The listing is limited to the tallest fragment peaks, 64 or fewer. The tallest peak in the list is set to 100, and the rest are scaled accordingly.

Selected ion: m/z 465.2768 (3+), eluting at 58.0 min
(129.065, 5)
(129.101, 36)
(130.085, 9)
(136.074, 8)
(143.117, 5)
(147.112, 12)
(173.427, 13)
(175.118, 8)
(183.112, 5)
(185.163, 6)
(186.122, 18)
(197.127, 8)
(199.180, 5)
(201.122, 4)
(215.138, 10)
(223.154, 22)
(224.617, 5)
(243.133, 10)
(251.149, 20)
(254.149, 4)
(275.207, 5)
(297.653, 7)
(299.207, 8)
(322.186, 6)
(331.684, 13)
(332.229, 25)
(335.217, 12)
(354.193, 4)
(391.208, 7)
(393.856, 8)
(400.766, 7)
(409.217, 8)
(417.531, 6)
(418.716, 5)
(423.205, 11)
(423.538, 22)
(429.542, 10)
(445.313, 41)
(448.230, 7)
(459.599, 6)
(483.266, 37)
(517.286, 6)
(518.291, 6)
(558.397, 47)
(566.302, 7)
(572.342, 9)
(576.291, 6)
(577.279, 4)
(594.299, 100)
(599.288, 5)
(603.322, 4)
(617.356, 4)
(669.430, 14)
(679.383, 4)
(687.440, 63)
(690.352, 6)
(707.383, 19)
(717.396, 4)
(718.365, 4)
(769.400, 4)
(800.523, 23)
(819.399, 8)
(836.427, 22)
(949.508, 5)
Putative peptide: HIASGQIEILGKK (99%)
Elemental formula: C62H108N18O18
Calculated monoisotopic mass: 1392.8089 Da
Intensity explained: 75%
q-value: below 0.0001
Order not shown by the fragments: H1-I2, G5-Q6
Ion assignments:
129.101,y1-H2O
130.085,y1-NH3
147.112,y1
186.122,internal-GK
215.138,internal-IE-CO
223.154,a2
224.617,b5-H2O^2+
243.133,internal-IE
251.149,b2
275.207,y2
297.653,b6^2+
299.207,internal-LGK
322.186,b3
332.229,y3
335.217,y6-H2O^2+
354.193,b7^2+
391.208,b4-H2O
400.766,y7^2+
409.217,b4
418.716,b8^2+
445.313,y4
448.230,b5-H2O
459.599,precursor-NH3^3+
558.397,y5
566.302,a6
572.342,y11^2+
576.291,b6-H2O
577.279,b6-NH3
594.299,b6
669.430,y6-H2O
679.383,a7
687.440,y6
690.352,b7-NH3
707.383,b7
800.523,y7
819.399,b8-NH3
836.427,b8
949.508,b9

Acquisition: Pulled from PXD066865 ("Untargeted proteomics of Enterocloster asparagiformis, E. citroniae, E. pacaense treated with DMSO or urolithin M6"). Recorded for this sample: material: cell lysate; treatment: vehicle (DMSO); time: 4 h. Peptides were produced with trypsin as the protease. The mass spectrometer used for acquisition was Orbitrap Fusion.